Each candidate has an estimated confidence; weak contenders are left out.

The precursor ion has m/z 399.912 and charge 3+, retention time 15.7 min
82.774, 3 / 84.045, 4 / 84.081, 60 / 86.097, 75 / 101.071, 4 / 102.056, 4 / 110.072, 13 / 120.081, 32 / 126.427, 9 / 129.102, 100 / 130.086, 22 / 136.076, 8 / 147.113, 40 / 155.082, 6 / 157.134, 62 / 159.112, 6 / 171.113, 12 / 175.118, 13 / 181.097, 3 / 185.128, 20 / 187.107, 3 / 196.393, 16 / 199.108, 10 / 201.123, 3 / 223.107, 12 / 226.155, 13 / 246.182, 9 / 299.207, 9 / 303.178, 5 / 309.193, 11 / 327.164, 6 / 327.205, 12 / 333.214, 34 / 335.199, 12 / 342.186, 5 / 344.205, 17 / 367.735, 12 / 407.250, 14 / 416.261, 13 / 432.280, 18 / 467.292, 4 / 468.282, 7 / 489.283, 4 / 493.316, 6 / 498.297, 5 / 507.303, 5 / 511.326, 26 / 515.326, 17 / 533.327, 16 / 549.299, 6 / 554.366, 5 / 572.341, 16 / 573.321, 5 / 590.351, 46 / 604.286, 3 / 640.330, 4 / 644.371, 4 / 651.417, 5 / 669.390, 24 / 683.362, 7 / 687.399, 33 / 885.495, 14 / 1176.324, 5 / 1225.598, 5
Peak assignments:
y1-H2O+ 129.102
imm. L/I 86.097
a2+ 157.134
imm. K-NH3 84.081
y6+ 590.351
y1+ 147.113
y3+ 333.214
y7+ 687.399
b5+ 511.326
y7-H2O+ 669.390
y1-NH3+ 130.086
b2+ 185.128
y4+ 432.280
y5-H2O+ 515.326
y7++ 344.205
y5+ 533.327
y6-H2O+ 572.341
y9+ 885.495
KP internal 226.155
y7-H2O++ 335.199
PT-CO internal 171.113
KPT internal 327.205
KPT-H2O internal 309.193
PT internal 199.108
y2+ 246.182
b5-H2O+ 493.316
VS-CO internal 159.112
PG internal 155.082
y10++ 507.303
y6-NH3+ 573.321
y10-H2O++ 498.297
VS internal 187.107
TV internal 201.123
PT-H2O internal 181.097
Best candidate: ALKPTPGTVSVK
ID confidence: confident, 99%
Next best: n/a
Mods: none; Explained intensity: 76%; Bonds covered: 9 of 11; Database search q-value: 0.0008; Protein: Amidase domain-containing protein (SMACR_07005, A0A8S8ZT19); Residues: 295-306; Organism: Sordaria macrospora; Termini: one end was not made by the enzyme; Order not shown by the fragments: A1-L2, P4-T5

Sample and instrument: Sample source (organism): Sordaria macrospora. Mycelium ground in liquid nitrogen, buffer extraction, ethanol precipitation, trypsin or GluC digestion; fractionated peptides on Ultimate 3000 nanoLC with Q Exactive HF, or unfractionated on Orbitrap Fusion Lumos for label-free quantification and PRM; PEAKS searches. The peptides result from digestion with trypsin.